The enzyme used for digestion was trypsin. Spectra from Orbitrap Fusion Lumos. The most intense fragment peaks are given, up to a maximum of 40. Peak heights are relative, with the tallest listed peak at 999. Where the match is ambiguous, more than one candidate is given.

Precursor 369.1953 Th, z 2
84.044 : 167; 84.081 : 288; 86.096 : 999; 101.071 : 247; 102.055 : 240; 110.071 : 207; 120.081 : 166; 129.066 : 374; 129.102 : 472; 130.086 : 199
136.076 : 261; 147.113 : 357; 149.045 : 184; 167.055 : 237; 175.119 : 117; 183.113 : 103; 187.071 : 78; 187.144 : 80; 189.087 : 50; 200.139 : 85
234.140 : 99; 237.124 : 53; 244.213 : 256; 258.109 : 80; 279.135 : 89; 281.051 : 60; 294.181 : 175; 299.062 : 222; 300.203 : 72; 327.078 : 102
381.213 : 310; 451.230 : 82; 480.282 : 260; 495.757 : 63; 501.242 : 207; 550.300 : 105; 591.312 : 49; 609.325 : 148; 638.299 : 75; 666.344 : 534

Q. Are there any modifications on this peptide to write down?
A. No, there is none to report.

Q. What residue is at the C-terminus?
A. Lysine (K)

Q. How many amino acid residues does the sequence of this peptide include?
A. The peptide is 7 residues long.

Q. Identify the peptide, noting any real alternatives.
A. AGEVSFK
Match probability: 99%
Next best: none close

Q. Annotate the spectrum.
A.
84.044 → imm(E-H2O)
84.081 → imm(K-NH3)
101.071 → a2
102.055 → imm(E)
120.081 → imm(F)
129.066 → b2
129.102 → y1-H2O
130.086 → y1-NH3
147.113 → y1
258.109 → b3
294.181 → y2
381.213 → y3
480.282 → y4
591.312 → y5-H2O
609.325 → y5
666.344 → y6